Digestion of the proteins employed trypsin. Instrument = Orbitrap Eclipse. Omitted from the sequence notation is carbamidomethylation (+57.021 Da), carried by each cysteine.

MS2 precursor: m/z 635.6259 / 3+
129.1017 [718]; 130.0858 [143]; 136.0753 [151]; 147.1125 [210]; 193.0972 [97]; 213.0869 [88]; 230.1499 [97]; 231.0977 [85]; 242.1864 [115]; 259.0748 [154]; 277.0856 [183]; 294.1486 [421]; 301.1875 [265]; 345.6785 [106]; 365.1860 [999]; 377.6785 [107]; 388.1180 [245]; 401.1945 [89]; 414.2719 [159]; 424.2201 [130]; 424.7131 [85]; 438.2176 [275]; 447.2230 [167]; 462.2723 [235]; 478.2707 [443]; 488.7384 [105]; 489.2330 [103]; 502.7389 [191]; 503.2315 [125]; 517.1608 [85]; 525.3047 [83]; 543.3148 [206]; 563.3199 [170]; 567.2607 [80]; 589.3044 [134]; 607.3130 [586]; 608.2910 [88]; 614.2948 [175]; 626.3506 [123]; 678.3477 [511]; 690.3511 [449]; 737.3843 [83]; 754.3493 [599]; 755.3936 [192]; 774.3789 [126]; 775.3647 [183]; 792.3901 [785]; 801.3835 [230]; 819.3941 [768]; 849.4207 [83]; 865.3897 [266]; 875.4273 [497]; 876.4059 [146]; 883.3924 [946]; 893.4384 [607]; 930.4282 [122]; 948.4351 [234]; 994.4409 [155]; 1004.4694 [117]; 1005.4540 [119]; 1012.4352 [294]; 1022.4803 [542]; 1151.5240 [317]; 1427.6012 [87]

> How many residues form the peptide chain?
Number of residues: 16.

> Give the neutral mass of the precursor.
The m/z less the proton mass (1.00728), all multiplied by 3, is 1903.856 Da.

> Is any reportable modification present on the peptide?
Yes. Reportable: oxidation on M11 and oxidation on M15.

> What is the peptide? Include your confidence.
KLGYTDNTEEM[Oxidation]EIAM[Oxidation]K
Confidence: 0.99

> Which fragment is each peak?
147.11 y1, 294.15 y2, 365.19 y3, 478.27 y4, 607.31 y5, 754.35 y6, 377.68 y6++, 883.39 y7, 1012.44 y8, 242.19 b2, 462.27 b4, 563.32 b5, 678.35 b6, 792.39 b7, 893.44 b8, 447.22 b8++, 1022.48 b9, 1151.52 b10, 1427.60 b12, 129.10 y1-H2O, 130.09 y1-NH3, 230.15 y2-CH4SO, 301.19 y3-CH4SO, 414.27 y4-CH4SO, 543.31 y5-CH4SO, 589.30 y5-H2O, 690.35 y6-CH4SO, 345.68 y6-CH4SO++, 819.39 y7-CH4SO, 865.39 y7-H2O, 948.44 y8-CH4SO, 774.38 b7-H2O, 775.36 b7-NH3, 875.43 b8-H2O, 876.41 b8-NH3, 438.22 b8-H2O++, 1004.47 b9-H2O, 1005.45 b9-NH3, 502.74 b9-H2O++, 503.23 b9-NH3++, 567.26 b10-H2O++, 614.29 prec-CH4SO+++, 213.09 internal-TE-H2O, 231.10 internal-TE, 259.07 internal-EM[Oxidation]-H2O, 277.09 internal-EM[Oxidation], 136.08 immonium Y

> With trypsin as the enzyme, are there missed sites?
Missed cleavage count: 1; located after K1.

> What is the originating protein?
Uncharacterized protein (KIW84_020886, A0A9D5B382, Pisum sativum), residues 426 to 441.